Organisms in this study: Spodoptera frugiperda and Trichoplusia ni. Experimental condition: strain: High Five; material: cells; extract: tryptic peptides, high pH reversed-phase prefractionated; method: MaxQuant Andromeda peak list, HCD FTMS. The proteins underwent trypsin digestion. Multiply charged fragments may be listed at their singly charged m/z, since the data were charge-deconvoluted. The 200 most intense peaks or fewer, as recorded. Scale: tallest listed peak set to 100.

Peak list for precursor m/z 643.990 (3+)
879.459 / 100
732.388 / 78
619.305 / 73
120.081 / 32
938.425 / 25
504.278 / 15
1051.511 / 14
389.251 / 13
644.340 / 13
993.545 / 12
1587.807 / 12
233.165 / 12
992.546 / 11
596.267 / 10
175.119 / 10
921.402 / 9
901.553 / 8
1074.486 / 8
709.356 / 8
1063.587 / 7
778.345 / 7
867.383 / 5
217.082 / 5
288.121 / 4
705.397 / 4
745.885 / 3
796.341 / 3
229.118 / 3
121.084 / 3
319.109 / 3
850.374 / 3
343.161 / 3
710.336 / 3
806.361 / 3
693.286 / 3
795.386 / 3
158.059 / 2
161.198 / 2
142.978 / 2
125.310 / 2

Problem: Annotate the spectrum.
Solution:
| m/z | ion |
|---|---|
| 175.12 | y1 |
| 389.25 | y3 |
| 504.28 | y4 |
| 619.31 | y5 |
| 732.39 | y6 |
| 879.46 | y7 |
| 992.55 | y8 |
| 1063.59 | y9 |
| 745.89 | y14++ |
| 1587.81 | y15 |
| 229.12 | b2 |
| 343.16 | b3 |
| 796.34 | b8 |
| 867.38 | b9 |
| 938.43 | b10 |
| 1051.51 | b11 |
| 778.35 | b8-H2O |
| 921.40 | b10-NH3 |
| 217.08 | DT internal |
| 120.08 | imm(F) |
| 121.08 | imm(F) iso1 |
| 993.55 | y8 iso1 |

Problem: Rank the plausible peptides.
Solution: LDNPPN[+0.9840]GSAALFIDDTLR [0.95]

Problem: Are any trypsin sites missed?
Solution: No missed sites.

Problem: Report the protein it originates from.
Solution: Phosphatidylinositol-binding clathrin assembly protein LAP isoform X1 (LOC113499322, A0A7E5W4X5, Trichoplusia ni), residues 344 to 361.